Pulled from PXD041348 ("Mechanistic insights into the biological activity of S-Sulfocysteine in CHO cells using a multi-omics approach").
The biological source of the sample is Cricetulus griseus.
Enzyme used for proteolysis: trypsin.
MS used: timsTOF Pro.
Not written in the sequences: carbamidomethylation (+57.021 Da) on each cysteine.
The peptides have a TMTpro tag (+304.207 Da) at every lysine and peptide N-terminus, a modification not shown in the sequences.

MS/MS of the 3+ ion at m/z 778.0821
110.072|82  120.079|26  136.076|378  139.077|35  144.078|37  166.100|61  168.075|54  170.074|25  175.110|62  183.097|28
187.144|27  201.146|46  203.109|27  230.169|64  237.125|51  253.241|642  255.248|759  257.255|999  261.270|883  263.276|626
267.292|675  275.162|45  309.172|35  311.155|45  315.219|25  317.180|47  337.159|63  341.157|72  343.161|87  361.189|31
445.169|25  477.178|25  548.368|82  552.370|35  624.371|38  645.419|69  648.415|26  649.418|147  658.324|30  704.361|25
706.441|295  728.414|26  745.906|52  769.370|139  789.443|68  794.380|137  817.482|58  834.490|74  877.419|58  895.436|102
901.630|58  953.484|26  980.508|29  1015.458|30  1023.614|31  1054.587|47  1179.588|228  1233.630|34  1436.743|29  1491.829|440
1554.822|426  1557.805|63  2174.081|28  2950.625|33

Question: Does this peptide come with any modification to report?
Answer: No modifications to list.

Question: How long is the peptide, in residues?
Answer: The peptide is 17 residues long.

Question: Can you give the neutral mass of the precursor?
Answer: The m/z less the proton mass (1.00728), all multiplied by 3, is 2331.224 Da.

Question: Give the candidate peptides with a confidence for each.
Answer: GETSDTLNGVGYQGPTK
Conf.: firm, 99%

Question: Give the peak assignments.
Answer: Y immonium 136.076 | y4 706.441 | b9 1179.588 | y3 649.418 | b5 794.380 | b6 895.436 | y5 834.490 | y5-NH3 817.482 | b6-H2O 877.419 | y7 1054.587 | y2 552.370

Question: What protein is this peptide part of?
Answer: Leucine-rich repeat flightless-interacting protein 1 isoform X16 (Lrrfip1, A0A9J7K4B1), residues 292 to 308; number of other genes with the same peptide: 5.

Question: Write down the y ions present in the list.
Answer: y2, y3, y4, y5 and y7.